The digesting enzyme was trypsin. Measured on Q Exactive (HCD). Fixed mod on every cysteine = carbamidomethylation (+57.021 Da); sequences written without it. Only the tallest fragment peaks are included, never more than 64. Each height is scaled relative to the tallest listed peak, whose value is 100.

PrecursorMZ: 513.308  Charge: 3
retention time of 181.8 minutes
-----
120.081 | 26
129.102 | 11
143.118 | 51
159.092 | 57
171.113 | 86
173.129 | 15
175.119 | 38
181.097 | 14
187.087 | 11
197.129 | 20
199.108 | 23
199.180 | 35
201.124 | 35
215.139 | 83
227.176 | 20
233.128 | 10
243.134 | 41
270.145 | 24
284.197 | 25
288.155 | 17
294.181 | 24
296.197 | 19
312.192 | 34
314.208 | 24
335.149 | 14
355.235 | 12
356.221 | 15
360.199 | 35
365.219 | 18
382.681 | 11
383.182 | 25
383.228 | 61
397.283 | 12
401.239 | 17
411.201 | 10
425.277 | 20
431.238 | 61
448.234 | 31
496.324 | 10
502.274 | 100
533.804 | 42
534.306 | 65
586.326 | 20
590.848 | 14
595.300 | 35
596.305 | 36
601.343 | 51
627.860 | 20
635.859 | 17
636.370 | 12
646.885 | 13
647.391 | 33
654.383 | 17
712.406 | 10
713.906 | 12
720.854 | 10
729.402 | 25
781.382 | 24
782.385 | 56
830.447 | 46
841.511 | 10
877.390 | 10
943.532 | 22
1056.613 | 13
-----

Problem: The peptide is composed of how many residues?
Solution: It contains 15 residues.

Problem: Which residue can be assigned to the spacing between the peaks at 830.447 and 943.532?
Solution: Gap: 113.085 | Match: leucine or isoleucine (L/I) | Residue mass: 113.084

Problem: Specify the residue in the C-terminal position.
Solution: R, arginine.

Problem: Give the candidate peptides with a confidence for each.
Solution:
1. AVIPTIITQVAAGQR: firm, 99%

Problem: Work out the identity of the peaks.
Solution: 502.27 = y5, 171.11 = b2, 431.24 = y4, 143.12 = a2, 601.34 = y6, 830.45 = y8, 175.12 = y1, 360.20 = y3, 312.19 = internal-IPT, 729.40 = y7, 284.20 = b3, 294.18 = internal-IPT-H2O, 943.53 = y9, 627.86 = y12++, 425.28 = internal-IPTI, 654.38 = internal-PTIITQ, 1056.61 = y10

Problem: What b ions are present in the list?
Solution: b2 and b3.